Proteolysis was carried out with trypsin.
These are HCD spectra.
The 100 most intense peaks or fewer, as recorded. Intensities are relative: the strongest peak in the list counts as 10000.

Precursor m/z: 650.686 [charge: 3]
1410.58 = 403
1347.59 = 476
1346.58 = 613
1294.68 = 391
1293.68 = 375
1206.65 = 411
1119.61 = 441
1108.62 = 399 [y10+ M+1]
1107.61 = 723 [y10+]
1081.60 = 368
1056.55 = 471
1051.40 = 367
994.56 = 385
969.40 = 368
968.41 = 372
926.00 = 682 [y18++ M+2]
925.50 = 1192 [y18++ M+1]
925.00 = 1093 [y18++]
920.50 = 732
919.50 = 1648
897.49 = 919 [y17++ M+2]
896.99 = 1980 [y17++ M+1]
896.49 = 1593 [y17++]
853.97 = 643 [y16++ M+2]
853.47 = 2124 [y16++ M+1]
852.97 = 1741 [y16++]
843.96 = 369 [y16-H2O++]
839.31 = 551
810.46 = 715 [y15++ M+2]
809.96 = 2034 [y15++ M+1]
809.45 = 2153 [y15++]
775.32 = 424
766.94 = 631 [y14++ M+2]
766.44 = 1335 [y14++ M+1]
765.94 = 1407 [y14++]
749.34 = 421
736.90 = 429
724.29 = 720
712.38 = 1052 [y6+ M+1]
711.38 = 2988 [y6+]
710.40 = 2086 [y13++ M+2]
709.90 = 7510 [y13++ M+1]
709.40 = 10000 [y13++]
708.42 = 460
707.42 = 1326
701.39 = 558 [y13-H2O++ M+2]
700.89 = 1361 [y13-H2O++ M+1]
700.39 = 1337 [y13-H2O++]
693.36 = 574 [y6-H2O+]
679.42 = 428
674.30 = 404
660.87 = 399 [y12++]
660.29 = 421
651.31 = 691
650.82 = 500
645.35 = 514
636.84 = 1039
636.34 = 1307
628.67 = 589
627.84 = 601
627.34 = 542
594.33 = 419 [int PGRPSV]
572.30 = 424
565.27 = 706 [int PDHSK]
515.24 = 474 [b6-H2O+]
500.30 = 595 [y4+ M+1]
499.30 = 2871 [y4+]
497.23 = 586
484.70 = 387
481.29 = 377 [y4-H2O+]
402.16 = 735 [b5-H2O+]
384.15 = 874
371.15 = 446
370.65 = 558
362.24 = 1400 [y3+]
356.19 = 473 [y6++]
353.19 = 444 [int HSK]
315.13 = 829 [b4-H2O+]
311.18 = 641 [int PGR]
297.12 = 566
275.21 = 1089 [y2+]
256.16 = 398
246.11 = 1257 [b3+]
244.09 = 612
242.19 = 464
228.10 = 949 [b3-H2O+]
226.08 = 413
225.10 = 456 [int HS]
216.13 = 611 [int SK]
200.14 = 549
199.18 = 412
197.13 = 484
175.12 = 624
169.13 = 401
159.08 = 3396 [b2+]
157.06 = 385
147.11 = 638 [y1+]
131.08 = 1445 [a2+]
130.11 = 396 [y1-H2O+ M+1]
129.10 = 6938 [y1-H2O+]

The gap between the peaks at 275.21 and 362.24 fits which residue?
gap=87.03; residue=serine (S); residue mass=87.03

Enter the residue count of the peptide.
Its length is 19 residues.

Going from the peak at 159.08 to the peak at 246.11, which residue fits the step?
A gap of 87.03 fits serine (S), residue mass 87.03.

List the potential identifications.
TGSSSLPGRPSVIPDHSKK
Confidence: 99%

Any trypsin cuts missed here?
1 left uncut: after K18.

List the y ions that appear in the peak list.
y1, y2, y3, y4, y6, y10, y12, y13, y14, y15, y16, y17 and y18.